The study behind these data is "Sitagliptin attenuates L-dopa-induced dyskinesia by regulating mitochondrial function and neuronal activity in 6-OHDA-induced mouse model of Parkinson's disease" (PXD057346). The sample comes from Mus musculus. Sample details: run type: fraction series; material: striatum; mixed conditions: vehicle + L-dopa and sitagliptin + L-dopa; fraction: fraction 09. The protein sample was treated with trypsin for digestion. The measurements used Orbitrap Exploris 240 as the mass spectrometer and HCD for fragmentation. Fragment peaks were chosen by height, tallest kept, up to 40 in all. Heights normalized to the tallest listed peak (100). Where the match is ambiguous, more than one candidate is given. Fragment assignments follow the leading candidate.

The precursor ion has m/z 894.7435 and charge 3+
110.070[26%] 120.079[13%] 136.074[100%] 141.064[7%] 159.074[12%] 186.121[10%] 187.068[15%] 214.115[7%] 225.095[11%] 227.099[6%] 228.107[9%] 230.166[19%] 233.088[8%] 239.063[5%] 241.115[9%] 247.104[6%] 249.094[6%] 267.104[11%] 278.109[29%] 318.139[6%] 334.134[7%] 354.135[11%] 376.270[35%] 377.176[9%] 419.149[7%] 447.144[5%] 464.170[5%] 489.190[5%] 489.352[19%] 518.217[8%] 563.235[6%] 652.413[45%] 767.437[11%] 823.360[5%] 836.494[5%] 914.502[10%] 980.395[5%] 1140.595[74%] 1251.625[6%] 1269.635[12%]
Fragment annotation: 376.27 y1+ | 489.35 y2+ | 652.41 y3+ | 767.44 y4+ | 914.50 y5+ | 1140.60 y7+ | 1269.64 y8+ | 187.07 b2+ | 464.17 b4+ | 563.24 b5+ | 1251.63 y8-H2O+ | 447.14 b4-NH3+ | 159.07 a2+ | 186.12 internal NV-CO | 214.12 internal NV | 225.10 internal SH | 227.10 internal EP | 249.09 internal HE-H2O | 267.10 internal HE | 278.11 internal YN | 354.14 internal SHE | 377.18 internal YNV | 489.19 internal PEFD | 110.07 H immonium | 120.08 F immonium | 136.07 Y immonium | 230.17 tag ion
Peptide matches:
  GEYNVYSTFQSHEPEFDYLK(tmt) - 0.99
Calculated mass: 2681.2489 Da
Mass error: -15.0 ppm
Matched intensity: 86%
Backbone bonds with an ion: 10 of 19
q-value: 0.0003
Measured neutral mass: 2681.209 Da
Residues the ladder does not order: G1-E2, Y3-N4, Y6-H12, P14-E15